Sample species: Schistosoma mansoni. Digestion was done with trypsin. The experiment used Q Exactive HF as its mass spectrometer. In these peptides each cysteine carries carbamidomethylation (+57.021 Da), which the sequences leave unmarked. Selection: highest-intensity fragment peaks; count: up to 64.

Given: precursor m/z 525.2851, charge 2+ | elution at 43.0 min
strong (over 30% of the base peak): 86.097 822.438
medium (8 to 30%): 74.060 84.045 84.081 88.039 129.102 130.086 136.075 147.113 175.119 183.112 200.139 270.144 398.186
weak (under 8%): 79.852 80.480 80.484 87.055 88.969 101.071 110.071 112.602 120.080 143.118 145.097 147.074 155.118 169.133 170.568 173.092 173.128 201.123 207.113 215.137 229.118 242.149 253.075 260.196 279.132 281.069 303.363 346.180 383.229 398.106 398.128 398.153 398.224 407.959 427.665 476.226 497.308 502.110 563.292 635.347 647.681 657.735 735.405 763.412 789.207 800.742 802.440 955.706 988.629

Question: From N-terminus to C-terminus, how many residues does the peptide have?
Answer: Peptide length = 9 residues.

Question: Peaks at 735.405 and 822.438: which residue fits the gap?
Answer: Gap of 87.033 observed, consistent with residue mass 87.032 for serine (S).

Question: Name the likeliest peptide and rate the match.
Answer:
* NLSCLTTLK 95%

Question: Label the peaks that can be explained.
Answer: 86.097 Imm-L/I, 822.438 y(7)+, 200.139 a(2)+, 129.102 y(1)-H2O+, 84.081 Imm-K-NH3, 147.113 y(1)+, 74.060 Imm-T, 130.086 y(1)-NH3+, 87.055 a(1)+, 735.405 y(6)+, 260.196 y(2)+

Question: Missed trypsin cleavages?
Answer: No.

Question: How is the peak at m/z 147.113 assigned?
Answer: m/z 147.113 is identified as y(1)+, representing the last residue (K), charge 1+.

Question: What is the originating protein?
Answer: Subfamily M3A non-peptidase homologue (M03 family) (A0A3Q0KT12), residues 119 to 127.

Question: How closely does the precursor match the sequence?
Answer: The calculated m/z comes out at 525.2866, for an error of -2.9 ppm.